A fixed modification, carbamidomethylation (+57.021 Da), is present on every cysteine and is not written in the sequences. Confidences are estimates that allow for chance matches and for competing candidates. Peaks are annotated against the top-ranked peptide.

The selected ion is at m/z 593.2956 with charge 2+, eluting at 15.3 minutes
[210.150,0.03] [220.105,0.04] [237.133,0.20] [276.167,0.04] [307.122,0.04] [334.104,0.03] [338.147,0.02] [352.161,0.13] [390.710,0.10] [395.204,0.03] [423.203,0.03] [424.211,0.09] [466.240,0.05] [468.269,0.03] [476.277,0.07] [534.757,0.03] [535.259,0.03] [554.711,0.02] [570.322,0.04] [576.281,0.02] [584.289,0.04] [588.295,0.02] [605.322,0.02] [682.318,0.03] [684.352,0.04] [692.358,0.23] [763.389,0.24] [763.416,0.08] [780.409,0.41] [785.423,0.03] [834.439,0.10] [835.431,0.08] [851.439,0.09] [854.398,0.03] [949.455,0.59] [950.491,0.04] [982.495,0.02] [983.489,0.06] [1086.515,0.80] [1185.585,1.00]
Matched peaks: 276.167: y_2 +TR, 476.277: y_4 +SL, 605.322: y_5 +E, 692.358: y_6 +S, 763.389: y_7 +A, 834.439: y_8 +A, 949.455: y_9 +D, 1086.515: y_10 +H, 237.133: b_2 +VH, 352.161: b_3 +D, 423.203: b_4 +A, 588.295: y_5-NH3, 534.757: y_10-H2O(2+), 535.259: y_10-NH3(2+), 395.204: a_4, 584.289: precursor-H2O(2+), 1185.585: precursor
Best candidate: VHDAASESLTR
Est. probability: 0.99
Competing matches: none found
Chemical formula: C48H80N16O19; Precursor error: -1.6 ppm; Backbone bonds with an ion: 8 of 10; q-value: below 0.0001; Protein match: histidine kinase (CCNA_02606, A0A0H3CCJ6); Residues: 87-97; Taxon: Caulobacter vibrioides; Precursor neutral mass: 1184.577 Da; Order taken from the database: S8-L9, T10-R11

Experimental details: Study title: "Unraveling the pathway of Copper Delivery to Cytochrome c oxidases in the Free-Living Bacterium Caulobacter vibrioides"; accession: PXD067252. This one is from Caulobacter vibrioides NA1000. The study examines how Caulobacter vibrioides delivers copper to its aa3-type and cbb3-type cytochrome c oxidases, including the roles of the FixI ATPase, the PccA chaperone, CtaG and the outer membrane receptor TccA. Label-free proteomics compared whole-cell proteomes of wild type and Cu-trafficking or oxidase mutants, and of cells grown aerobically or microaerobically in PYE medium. The sample: strain: NA1000; material: whole cells. Protein digestion was performed with trypsin. The peptides were measured on timsTOF Pro.